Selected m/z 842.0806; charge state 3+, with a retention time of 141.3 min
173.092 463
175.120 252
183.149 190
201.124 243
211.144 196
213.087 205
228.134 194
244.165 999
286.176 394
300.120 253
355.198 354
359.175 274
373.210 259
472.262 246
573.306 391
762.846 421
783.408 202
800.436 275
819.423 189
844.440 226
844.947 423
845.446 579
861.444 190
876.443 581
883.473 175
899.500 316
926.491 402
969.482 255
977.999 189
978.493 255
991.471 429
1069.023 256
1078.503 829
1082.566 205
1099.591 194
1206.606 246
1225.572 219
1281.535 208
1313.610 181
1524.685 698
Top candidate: TAIMGVLNVTPDSFSDGGEFLEPK (secure, 99%)
Elemental formula: C112H174N26O38S
Mass error: -0.1 ppm
Share of listed intensity explained: 61%
Bond coverage: 13 of 23
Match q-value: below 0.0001
Source protein: Dihydropteroate synthase (folP, O67448)
Location: 126-149
Residues whose order the peaks leave open: T1-A2, M4-V6, L7-N8, P11-S13, G18-L21, P23-K24
Assigned peaks:
173.092 → b2
201.124 → int(VT)
213.087 → int(PD)
228.134 → int(LN)
244.165 → y2
286.176 → b3
300.120 → int(PDS)
355.198 → y3-H2O
373.210 → y3
573.306 → b6
762.846 → y14^2
783.408 → b8-NH3
800.436 → b8
819.423 → y7
876.443 → y8
899.500 → b9
991.471 → y9
1078.503 → y10
1225.572 → y11
1524.685 → y14

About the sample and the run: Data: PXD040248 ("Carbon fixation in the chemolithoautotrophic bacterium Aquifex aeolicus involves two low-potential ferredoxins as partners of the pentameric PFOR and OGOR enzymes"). Sample: Aquifex aeolicus. Experimental condition: strain: VF5; material: cells; medium: SME mineral medium with thiosulfate under H2/CO2; time: late exponential phase; extract: total protein extract (5% SDS), S-Trap digestion. Proteins were cut into peptides with trypsin. Note that the data were acquired on Q Exactive with HCD fragmentation.